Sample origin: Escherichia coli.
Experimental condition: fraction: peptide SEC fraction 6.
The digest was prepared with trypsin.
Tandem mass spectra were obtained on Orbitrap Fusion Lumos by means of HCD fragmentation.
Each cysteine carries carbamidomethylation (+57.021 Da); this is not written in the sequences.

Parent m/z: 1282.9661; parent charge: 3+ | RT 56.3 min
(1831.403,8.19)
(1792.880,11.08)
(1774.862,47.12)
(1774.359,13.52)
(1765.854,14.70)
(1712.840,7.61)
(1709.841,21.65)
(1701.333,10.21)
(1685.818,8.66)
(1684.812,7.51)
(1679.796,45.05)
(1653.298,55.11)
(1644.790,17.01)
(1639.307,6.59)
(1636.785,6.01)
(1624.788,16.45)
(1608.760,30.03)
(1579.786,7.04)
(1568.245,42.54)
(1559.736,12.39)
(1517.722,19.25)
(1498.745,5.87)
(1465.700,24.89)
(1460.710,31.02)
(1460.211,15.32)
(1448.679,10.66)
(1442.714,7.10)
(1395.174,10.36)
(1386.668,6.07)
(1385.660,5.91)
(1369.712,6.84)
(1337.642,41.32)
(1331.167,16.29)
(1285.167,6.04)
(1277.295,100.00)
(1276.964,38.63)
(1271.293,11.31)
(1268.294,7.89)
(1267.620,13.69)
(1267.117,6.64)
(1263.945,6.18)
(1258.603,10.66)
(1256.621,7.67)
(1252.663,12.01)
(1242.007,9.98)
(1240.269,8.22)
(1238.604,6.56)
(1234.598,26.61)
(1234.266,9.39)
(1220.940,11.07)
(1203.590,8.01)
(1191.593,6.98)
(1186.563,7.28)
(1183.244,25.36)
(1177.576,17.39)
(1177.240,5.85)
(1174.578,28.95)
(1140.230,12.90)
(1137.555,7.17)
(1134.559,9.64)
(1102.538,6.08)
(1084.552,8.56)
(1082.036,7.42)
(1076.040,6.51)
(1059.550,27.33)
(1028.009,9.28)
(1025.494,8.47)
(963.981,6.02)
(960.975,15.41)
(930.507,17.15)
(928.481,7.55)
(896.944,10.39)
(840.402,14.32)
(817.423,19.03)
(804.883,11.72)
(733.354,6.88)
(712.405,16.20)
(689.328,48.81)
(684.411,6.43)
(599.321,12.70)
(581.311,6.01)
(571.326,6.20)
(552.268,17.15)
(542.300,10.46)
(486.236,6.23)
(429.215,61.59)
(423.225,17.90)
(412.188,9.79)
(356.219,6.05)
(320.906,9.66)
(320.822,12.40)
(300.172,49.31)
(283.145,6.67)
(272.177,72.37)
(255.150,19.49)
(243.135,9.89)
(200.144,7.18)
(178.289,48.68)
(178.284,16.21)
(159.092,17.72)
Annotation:
- 423.225: y3
- 552.268: y4
- 689.328: y5
- 817.423: y6
- 930.507: y7
- 1059.550: y8
- 1174.578: y9
- 1337.642: y10
- 1465.700: y11
- 733.354: y11 2+
- 1608.760: y12
- 804.883: y12 2+
- 1679.796: y13
- 840.402: y13 2+
- 1792.880: y14
- 896.944: y14 2+
- 960.975: y15 2+
- 1025.494: y16 2+
- 1082.036: y17 2+
- 1267.117: y20 2+
- 1331.167: y21 2+
- 1460.211: y23 2+
- 1517.722: y24 2+
- 1568.245: y25 2+
- 1624.788: y26 2+
- 1653.298: y27 2+
- 1709.841: y28 2+
- 1140.230: y28 3+
- 1774.359: y29 2+
- 1183.244: y29 3+
- 1220.940: y30 3+
- 300.172: b2
- 429.215: b3
- 542.300: b4
- 599.321: b5
- 712.405: b6
- 928.481: b8
- 1186.563: b10
- 1442.714: b12
- 1684.812: b14
- 963.981: b16 2+
- 1028.009: b17 2+
- 1084.552: b18 2+
- 1191.593: b20 2+
- 1579.786: b26 2+
- 1712.840: b28 2+
- 1448.679: y11-NH3
- 1774.862: y14-H2O
- 1137.555: y18-NH3 2+
- 1258.603: y20-NH3 2+
- 1559.736: y25-NH3 2+
- 1644.790: y27-NH3 2+
- 1701.333: y28-NH3 2+
- 1765.854: y29-NH3 2+
- 581.311: b5-H2O
- 1076.040: b18-NH3 2+
- 1385.660: b23-H2O 2+
- 1639.307: b27-H2O 2+
- 272.177: a2
- 571.326: a5
- 684.411: a6
- 1276.964: prec-H2O 3+
- 1277.295: prec-NH3 3+
- 243.135: int. LE
- 356.219: int. LEL
- 159.092: Imm-W
- 1267.620: y20 2+ M+1
- 1460.710: y23 2+ M+1
- 1685.818: b14 M+1
Plausible peptides:
1. WLELGLTDEEKQNQLEQLAE(+14.02)QYDELKHEFEK [very likely]
Mods: methylation on E20 | Molecular formula: C171H260N42O59 | Calculated monoisotopic mass: 3845.8636 Da | Error: +3.3 ppm | Explained intensity: 80% | Bond coverage: 26 of 30 | Protein's organism: Escherichia coli | Neutral mass: 3845.876 Da